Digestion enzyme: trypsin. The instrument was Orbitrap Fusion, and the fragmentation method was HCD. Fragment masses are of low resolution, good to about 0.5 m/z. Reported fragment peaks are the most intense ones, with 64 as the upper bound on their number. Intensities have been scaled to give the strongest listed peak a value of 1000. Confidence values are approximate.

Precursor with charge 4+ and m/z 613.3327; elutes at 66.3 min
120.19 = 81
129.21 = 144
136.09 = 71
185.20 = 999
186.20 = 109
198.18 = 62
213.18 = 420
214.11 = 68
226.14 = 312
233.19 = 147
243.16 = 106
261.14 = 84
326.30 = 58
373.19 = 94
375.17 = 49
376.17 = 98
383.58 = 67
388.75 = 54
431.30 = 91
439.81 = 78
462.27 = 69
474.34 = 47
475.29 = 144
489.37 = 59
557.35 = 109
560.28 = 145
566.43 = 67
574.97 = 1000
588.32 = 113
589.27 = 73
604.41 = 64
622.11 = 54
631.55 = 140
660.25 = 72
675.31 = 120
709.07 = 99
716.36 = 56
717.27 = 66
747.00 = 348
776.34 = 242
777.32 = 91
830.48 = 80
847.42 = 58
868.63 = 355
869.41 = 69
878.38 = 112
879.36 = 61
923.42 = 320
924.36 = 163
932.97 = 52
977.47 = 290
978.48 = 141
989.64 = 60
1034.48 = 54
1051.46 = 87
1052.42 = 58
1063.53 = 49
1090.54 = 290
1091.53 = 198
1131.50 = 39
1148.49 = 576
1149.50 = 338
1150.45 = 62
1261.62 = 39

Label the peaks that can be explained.
  120.19 F immonium
  136.09 Y immonium
  185.20 a(2)
  213.18 b(2)
  326.30 b(3)
  388.75 y(7)^2
  431.30 y(4)
  462.27 y(8)^2
  560.28 y(5)
  574.97 y(10)^2
  631.55 y(11)^2
  675.31 y(6)
  709.07 y(18)^3
  747.00 y(19)^3
  776.34 y(7)
  777.32 y(7) isotope
  868.63 y(15)^2
  923.42 y(8)
  924.36 y(8) isotope
  932.97 y(16)^2
  989.64 y(17)^2
  1034.48 y(9)-17
  1051.46 y(9)
  1052.42 y(9) isotope
  1063.53 y(18)^2
  1090.54 b(9)
  1091.53 b(9) isotope
  1131.50 y(10)-17
  1148.49 y(10)
  1149.50 y(10) isotope
  1261.62 y(11)

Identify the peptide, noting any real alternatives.
VILFNKPYDVLPQFTDEAGRK [99%]

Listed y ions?
y4, y5, y6, y7, y8, y9, y10, y11, y15, y16, y17, y18 and y19.

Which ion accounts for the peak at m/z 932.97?
m/z: 932.97 | Ion: y(16)^2 | Description: the last 16 residues (KPYDVLPQFTDEAGRK), charge 2+

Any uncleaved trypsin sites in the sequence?
Missed sites: 1, after R20.